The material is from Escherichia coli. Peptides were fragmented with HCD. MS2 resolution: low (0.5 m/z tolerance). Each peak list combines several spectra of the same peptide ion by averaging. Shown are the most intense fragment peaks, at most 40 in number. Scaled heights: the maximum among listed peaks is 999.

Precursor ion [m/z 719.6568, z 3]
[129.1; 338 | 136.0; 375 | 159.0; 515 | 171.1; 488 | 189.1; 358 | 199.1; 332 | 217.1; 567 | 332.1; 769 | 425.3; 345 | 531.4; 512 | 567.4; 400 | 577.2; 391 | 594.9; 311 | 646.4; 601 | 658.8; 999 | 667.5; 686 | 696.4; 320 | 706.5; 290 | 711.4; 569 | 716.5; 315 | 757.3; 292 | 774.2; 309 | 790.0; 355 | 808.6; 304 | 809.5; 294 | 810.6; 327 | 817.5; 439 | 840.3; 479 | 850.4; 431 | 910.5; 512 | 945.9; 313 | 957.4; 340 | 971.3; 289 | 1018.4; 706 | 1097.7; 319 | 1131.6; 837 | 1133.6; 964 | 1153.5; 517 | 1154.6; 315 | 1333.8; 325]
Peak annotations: y5+ (646.4); y7+ (910.5); y9+ (1153.5); y9++ (577.2); y10++ (658.8); y13++ (840.3); y15++ (971.3); b2+ (217.1); b3+ (332.1); a2+ (189.1); y4+ or b9++ (531.4); Imm-Y (136.0); Imm-W (159.0); y9+ 13C (1154.6)
Matches:
1. TDDFTFNYGWTYN(deam)KLDR 0.99
Elemental formula: C99H133N23O32
Explained intensity: 40%
Cleavages seen: 7 of 16
Species: Escherichia coli